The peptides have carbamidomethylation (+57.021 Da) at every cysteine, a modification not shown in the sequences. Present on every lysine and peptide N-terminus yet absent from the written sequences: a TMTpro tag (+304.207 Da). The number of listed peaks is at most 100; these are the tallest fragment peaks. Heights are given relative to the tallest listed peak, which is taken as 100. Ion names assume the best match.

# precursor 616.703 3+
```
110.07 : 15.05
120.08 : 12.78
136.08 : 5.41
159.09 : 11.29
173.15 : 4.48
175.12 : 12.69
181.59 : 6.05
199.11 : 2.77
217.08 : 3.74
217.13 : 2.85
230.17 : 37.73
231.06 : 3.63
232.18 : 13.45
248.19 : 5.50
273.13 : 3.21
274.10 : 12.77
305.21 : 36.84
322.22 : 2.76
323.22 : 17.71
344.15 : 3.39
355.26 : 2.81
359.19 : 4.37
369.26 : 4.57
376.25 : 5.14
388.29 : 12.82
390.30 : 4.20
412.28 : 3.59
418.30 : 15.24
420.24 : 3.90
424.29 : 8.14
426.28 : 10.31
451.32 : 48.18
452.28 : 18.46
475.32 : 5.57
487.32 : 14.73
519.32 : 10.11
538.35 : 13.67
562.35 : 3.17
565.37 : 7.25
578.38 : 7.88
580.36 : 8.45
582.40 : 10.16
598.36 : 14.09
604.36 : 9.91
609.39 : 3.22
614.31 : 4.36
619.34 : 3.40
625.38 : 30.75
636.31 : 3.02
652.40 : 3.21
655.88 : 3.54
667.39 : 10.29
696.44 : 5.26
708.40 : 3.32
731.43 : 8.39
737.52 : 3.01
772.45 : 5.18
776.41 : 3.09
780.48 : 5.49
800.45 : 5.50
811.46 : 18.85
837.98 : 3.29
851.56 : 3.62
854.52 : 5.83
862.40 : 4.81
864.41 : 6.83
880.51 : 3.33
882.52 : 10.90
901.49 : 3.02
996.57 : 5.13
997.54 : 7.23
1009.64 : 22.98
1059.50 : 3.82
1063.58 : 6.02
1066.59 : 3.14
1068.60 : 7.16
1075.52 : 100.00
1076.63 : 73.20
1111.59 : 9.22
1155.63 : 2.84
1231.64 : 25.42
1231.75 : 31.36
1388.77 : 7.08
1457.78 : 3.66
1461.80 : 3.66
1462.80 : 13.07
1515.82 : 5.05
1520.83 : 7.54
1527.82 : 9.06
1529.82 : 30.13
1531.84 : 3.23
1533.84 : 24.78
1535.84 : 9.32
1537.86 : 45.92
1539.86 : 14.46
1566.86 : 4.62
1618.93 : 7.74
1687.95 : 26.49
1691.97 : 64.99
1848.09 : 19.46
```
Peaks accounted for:
* 451.32 = y1
* 538.35 = y2
* 625.38 = y3
* 811.46 = y4
* 997.54 = y5
* 1111.59 = y6
* 737.52 = b1
* 369.26 = b1^2
* 851.56 = b2
* 426.28 = b2^2
* 519.32 = b3^2
* 655.88 = b5^2
* 1009.64 = a3
* 1848.09 = parent
* 159.09 = Imm-W
* 305.21 = tag ion
First choice: KNWWSSK
Assignment confidence: high
Could also be: nothing close
Modified residues: only the fixed ones | Elemental formula: C68[13C]21H137N15[15N]6O20 | Theoretical neutral mass: 1847.0875 Da | Taxon: Mus musculus | Residues whose order the peaks leave open: none

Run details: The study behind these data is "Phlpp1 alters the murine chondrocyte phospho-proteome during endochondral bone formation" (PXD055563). Organism: Mus musculus. enzyme=trypsin. Data acquired on Orbitrap Fusion Lumos.